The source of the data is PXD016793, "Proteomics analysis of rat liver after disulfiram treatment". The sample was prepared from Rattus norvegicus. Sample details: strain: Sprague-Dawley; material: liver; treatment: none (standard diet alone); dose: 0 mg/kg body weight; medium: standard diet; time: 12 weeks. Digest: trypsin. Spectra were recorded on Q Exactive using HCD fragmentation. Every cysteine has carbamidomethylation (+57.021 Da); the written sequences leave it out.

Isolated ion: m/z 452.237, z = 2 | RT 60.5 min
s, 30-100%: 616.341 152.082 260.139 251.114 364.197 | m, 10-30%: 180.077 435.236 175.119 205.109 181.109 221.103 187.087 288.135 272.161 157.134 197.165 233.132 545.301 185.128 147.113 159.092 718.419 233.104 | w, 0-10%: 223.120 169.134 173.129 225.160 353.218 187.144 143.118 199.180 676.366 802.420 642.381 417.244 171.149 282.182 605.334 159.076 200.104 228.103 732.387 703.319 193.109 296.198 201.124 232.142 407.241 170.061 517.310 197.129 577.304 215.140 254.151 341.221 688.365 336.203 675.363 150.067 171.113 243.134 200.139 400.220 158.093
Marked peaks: 175.119 -> y1 +R, 417.244 -> y3 +LE, 545.301 -> y4 +Q, 616.341 -> y5 +A, 802.420 -> y6 +W, 288.135 -> b2 +TW, 158.093 -> y1-NH3, 400.220 -> y3-NH3, 260.139 -> a2, 159.092 -> Imm-W
First choice: TWAQLER
Reliability: 99%
Modifications: none
Monoisotopic mass: 902.4610 Da
Bond coverage: 5 of 6
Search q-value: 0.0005
Protein's organism: Rattus norvegicus